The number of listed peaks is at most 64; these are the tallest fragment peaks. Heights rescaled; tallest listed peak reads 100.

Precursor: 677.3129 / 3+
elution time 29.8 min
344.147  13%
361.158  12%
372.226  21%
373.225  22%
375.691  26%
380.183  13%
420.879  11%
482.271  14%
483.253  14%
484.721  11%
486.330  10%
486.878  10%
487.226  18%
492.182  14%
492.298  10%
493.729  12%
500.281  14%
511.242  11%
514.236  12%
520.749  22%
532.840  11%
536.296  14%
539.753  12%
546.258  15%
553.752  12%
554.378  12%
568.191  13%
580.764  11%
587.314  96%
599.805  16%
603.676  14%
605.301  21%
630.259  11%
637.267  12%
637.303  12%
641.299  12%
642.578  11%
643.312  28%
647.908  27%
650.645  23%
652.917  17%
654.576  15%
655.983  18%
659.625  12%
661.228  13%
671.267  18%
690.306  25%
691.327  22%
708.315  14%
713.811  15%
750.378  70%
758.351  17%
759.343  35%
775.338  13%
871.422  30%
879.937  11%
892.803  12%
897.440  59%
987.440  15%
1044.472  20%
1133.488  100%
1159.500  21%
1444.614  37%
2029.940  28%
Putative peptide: RNTDGVDLDM[+15.9949]FYSQPQK (confidence 0.99)
Mods: oxidation on M10
Molecular formula: C86H132N24O31S
Calculated monoisotopic mass: 2028.9211 Da
Error: -2.1 ppm
Explained intensity: 48%
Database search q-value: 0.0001
Peak identities: 372.226 [y_3], 500.281 [y_4], 587.314 [y_5], 750.378 [y_6], 375.691 [y_6(2+)], 897.440 [y_7], 1044.472 [y_8], 1159.500 [y_9], 487.226 [b_4], 643.312 [b_6], 758.351 [b_7], 871.422 [b_8], 493.729 [b_9(2+)], 1133.488 [b_10], 482.271 [y_4-H2O], 483.253 [y_4-NH3], 514.236 [y_8-NH3(2+)], 484.721 [b_9-H2O(2+)], 713.811 [b_12-NH3(2+)], 655.983 [precursor-CH4SO(3+)], 344.147 [int(DLD)]

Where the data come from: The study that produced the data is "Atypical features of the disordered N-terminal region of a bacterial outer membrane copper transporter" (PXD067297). Sampled organism(s): Caulobacter vibrioides NA1000. Experimental condition: strain: NA1000; medium: PYE. Proteolytic enzyme: trypsin. Instrument = timsTOF Pro.